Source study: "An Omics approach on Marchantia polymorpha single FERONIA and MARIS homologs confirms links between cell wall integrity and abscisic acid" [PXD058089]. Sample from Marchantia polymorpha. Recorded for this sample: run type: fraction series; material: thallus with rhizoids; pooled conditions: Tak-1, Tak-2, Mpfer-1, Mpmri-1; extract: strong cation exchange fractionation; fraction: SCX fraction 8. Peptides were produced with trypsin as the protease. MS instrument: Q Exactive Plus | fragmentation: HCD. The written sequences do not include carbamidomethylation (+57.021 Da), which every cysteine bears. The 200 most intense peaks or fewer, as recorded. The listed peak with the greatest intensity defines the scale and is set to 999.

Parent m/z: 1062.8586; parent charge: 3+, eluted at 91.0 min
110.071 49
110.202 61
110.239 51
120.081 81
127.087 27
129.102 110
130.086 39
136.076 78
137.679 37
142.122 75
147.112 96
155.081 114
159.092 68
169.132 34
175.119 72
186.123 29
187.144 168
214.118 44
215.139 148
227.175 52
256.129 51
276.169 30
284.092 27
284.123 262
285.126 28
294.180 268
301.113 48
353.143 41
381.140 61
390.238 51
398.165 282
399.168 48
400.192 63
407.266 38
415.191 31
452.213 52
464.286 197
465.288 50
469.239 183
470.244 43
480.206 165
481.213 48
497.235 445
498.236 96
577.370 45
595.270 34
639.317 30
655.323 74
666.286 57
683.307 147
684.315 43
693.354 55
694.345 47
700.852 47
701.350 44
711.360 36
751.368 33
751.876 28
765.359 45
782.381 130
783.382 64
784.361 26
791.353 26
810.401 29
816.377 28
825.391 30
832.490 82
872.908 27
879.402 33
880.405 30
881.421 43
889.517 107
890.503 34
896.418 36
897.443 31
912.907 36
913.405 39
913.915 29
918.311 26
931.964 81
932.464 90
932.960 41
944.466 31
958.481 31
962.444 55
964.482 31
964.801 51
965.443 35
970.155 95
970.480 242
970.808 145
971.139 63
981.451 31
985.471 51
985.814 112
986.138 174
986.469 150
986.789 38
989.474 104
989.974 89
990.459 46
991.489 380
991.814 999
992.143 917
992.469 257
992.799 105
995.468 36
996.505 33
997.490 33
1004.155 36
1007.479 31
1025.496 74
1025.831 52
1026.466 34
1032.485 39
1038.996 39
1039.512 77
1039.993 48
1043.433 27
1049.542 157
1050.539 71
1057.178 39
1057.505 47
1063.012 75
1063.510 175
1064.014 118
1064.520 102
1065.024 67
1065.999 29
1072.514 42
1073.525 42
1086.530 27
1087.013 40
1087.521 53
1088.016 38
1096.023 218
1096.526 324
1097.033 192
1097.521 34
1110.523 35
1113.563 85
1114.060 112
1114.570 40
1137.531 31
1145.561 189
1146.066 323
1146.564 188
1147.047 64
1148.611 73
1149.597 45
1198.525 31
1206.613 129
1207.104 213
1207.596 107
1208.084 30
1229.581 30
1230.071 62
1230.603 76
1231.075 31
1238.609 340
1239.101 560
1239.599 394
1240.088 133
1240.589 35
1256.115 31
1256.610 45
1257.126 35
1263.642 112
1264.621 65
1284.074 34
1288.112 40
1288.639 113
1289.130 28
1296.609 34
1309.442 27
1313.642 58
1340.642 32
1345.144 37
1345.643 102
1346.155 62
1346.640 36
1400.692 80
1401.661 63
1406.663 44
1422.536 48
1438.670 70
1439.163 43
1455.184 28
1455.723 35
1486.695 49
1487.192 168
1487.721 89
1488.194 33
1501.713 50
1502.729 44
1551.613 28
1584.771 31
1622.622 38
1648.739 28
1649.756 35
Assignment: LTPGENVWVNVDTLM(+15.99)THDVCGPGTIGIFK (confidence 99%)
Elemental formula: C141H220N36O44S2 | Monoisotopic mass: 3185.5526 Da | Matched intensity: 46% | Cleavages seen: 22 of 28 | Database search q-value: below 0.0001 | Protein match: Aconitase/3-isopropylmalate dehydratase large subunit alpha/beta/alpha domain-containing protein (AXG93_1783s1150, A0A176VF13) | Location: 88-116 | Organism: Marchantia polymorpha | Neutral mass: 3185.554 Da
Ions assigned: 110.071 -> immonium H; 120.081 -> immonium F; 129.102 -> y1-18; 130.086 -> y1-17; 147.112 -> y1; 159.092 -> immonium W; 187.144 -> a2; 215.139 -> b2; 256.129 -> internal TPG; 276.169 -> y2-18; 284.123 -> internal PGE; 285.126 -> internal PGE isotope; 294.180 -> y2; 301.113 -> internal GEN; 390.238 -> y3-17; 398.165 -> internal PGEN; 399.168 -> internal PGEN isotope; 407.266 -> y3; 464.286 -> y4; 465.288 -> y4 isotope; 497.235 -> internal PGENV; 498.236 -> internal PGENV isotope; 577.370 -> y5; 595.270 -> b6-17; 693.354 -> b7-18; 694.345 -> b7-17; 700.852 -> y13^2+; 701.350 -> y13^2+ isotope; 711.360 -> b7; 751.368 -> y14^2+; 751.876 -> y14^2+ isotope; 816.377 -> y15-17^2+; 832.490 -> y8; 872.908 -> y16-17^2+; 881.421 -> y16^2+; 889.517 -> y9; 897.443 -> b8; 931.964 -> y17^2+; 932.464 -> y17^2+ isotope; 932.960 -> y17^2+ 2nd isotope; 989.474 -> y18^2+; 989.974 -> y18^2+ isotope; 996.505 -> b9; 1038.996 -> y19^2+; 1049.542 -> y10; 1050.539 -> y10 isotope; 1057.178 -> precursor-17^3+; 1057.505 -> precursor-17^3+ isotope; 1087.013 -> y20-18^2+; 1087.521 -> y20-18^2+ isotope; 1088.016 -> y20-18^2+ 2nd isotope; 1096.023 -> y20^2+; 1096.526 -> y20^2+ isotope; 1097.033 -> y20^2+ 2nd isotope; 1113.563 -> y21-64^2+; 1114.060 -> y21-64^2+ isotope; 1114.570 -> y21-64^2+ 2nd isotope; 1145.561 -> y21^2+; 1146.066 -> y21^2+ isotope; 1146.564 -> y21^2+ 2nd isotope; 1148.611 -> y11; 1229.581 -> y22-18^2+; 1230.071 -> y22-17^2+; 1238.609 -> y22^2+; 1239.101 -> y22^2+ isotope; 1239.599 -> y22^2+ 2nd isotope; 1263.642 -> y12; 1288.112 -> y23^2+; 1296.609 -> b24-18^2+; 1345.144 -> y24^2+; 1345.643 -> y24^2+ isotope; 1346.155 -> y24^2+ 2nd isotope; 1400.692 -> y13; 1438.670 -> b27-17^2+; 1439.163 -> b27-17^2+ isotope; 1486.695 -> y27^2+; 1487.192 -> y27^2+ isotope; 1584.771 -> y15-64